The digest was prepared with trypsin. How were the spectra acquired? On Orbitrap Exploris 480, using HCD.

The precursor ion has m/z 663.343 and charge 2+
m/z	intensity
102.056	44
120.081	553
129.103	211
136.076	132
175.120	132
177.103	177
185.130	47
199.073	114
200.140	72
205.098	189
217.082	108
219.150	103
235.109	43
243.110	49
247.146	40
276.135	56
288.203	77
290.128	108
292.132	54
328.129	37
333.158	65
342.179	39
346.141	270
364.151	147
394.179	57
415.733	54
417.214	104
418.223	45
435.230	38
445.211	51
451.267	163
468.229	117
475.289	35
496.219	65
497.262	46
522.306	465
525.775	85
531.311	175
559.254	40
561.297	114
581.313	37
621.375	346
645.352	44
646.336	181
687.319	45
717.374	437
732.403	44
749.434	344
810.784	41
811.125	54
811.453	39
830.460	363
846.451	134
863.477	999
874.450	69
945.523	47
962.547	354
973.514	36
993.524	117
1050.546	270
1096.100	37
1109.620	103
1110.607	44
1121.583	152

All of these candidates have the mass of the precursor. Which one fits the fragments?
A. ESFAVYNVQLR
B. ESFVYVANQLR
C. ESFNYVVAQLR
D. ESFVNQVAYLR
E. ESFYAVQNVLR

It's D: ESFVNQVAYLR. The counts of b and y ions that match are 6 for A, 7 for B, 6 for C, 11 for D and 6 for E.

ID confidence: 0.90
Labelled peaks: {"102.056": "a1", "120.081": "immonium F", "136.076": "immonium Y", "175.120": "y1", "199.073": "b2-H2O", "217.082": "b2", "219.150": "int(FV-CO)", "235.109": "int(SF)", "243.110": "int(NQ)", "247.146": "int(FV)", "288.203": "y2", "342.179": "int(VNQ)", "346.141": "b3-H2O", "364.151": "b3", "445.211": "b4-H2O", "451.267": "y3", "522.306": "y4", "559.254": "b5-H2O", "621.375": "y5", "687.319": "b6-H2O", "732.403": "y6-NH3", "749.434": "y6", "846.451": "y7-NH3", "863.477": "y7", "945.523": "y8-NH3", "962.547": "y8", "1109.620": "y9"}